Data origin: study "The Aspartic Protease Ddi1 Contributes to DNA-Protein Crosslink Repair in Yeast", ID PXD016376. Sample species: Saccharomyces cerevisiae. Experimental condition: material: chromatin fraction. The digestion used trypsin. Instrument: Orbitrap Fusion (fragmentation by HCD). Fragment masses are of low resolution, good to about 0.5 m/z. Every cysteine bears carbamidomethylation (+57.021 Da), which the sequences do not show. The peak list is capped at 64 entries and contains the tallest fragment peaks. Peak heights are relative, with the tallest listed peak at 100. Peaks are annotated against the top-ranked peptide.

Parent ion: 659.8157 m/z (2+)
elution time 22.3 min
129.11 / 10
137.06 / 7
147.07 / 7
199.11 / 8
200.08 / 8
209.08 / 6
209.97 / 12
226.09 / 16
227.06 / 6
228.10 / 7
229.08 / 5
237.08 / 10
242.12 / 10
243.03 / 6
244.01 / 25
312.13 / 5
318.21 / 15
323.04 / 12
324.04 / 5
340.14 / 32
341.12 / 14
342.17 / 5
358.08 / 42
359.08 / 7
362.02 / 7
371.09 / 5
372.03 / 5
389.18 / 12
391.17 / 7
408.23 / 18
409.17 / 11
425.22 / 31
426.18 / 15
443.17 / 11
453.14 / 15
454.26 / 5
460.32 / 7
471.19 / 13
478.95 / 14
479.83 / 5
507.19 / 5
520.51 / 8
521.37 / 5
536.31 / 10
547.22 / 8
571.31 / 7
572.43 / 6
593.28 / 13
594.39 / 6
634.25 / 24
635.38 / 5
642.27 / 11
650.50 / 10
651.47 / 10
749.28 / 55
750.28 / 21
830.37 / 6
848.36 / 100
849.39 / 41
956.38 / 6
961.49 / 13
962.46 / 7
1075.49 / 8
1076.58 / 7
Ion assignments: {"147.07": "y1", "318.21": "y3", "389.18": "y4", "460.32": "y5", "547.22": "y6", "634.25": "y7", "749.28": "y8", "848.36": "y9", "961.49": "y10", "1075.49": "y11", "244.01": "b2", "358.08": "b3", "471.19": "b4", "129.11": "y1-H2O", "371.09": "y4-H2O", "830.37": "y9-H2O", "226.09": "b2-H2O", "340.14": "b3-H2O", "453.14": "b4-H2O", "443.17": "a4 or y5-NH3", "359.08": "b3 isotope", "635.38": "y7 isotope", "750.28": "y8 isotope", "849.39": "y9 isotope", "962.46": "y10 isotope", "1076.58": "y11 isotope"}
Interpretation: ENNIVDSSAAGNK [firm]
Modifications: none
Mass error: +0.6 ppm
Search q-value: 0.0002
From protein: Protein MLP2 (MLP2, P40457)
Location: 1559-1571
Neutral mass: 1317.617 Da